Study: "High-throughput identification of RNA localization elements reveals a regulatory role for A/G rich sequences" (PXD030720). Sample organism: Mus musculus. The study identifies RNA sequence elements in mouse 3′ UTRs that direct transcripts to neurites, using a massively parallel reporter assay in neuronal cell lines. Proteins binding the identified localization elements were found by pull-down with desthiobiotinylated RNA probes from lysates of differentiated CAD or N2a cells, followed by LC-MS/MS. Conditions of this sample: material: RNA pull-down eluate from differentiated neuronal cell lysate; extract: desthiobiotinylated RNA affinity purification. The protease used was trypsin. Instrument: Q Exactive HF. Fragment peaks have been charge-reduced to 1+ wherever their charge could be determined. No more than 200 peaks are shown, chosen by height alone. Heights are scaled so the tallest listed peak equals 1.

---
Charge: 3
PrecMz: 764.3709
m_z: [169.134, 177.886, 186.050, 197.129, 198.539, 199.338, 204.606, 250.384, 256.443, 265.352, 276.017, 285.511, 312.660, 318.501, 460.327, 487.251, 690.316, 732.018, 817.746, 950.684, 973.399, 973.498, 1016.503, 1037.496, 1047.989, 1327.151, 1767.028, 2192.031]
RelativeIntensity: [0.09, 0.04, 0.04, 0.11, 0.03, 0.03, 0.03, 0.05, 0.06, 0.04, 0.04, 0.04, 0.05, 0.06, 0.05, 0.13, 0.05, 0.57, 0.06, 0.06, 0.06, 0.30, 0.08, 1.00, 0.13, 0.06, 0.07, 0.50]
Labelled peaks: 1037.496 y8, 1047.989 y18^2+, 2192.031 y19, 197.129 b2, 973.498 y8-CH4SO, 169.134 a2
Best match: VPPQNDSFGAQLPPM(ox)HQQQR (0.60)